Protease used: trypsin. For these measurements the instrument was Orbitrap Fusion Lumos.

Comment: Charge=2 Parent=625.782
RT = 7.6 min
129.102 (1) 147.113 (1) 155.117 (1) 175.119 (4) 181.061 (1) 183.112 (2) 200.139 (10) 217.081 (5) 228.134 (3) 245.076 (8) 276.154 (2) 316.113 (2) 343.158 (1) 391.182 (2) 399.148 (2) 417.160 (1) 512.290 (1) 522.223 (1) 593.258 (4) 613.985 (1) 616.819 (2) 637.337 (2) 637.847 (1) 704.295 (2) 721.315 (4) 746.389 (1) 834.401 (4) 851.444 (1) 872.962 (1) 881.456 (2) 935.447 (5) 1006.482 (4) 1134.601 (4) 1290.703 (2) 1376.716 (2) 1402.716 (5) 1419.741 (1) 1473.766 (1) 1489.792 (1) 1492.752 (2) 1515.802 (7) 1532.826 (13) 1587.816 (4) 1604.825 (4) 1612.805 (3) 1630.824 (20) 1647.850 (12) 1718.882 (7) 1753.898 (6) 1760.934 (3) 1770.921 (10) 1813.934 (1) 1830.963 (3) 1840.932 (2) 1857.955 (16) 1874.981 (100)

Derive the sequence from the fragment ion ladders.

From precursor m/z 625.782 and charge 2+, the neutral mass comes to 1249.549 Da.

y series, read from the C-terminus, beginning at water plus a proton (19.018):
y1 147.113: +128.095 = K
y2 276.154: +129.041 = E
y3 391.182: +115.028 = D
y4 522.223: +131.041 = M
y5 593.258: +71.035 = A
y6 721.315: +128.057 = Q
y7 834.401: +113.086 = L/I
y8 935.447: +101.046 = T
y9 1006.482: +71.035 = A
MH+ exceeds the last y ion by 244.07, corresponding to maybe D + E, or M(+15.99) + P; order not shown

b series read N-terminus first; origin at a proton (1.007):
b2 245.076: +244.069 = maybe D + E, or M(+15.99) + P; order not shown
b3 316.113: +71.037 = A
b4 417.160: +101.047 = T

What the steps support is [gap 244.069]ATLQAMDEK; they leave the rest open. Leu and Ile weigh the same, so both are written L.

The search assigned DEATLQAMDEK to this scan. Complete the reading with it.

244.069 = DE (calculated 244.070)
The peptide's calculated mass is 1249.550 Da.

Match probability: 0.99
Annotation:
m/z 147.113: y1
m/z 276.154: y2
m/z 391.182: y3
m/z 522.223: y4
m/z 593.258: y5
m/z 721.315: y6
m/z 834.401: y7
m/z 935.447: y8
m/z 1006.482: y9
m/z 245.076: b2
m/z 316.113: b3
m/z 417.160: b4
m/z 129.102: y1-H2O
m/z 704.295: y6-NH3
m/z 399.148: b4-H2O
m/z 217.081: a2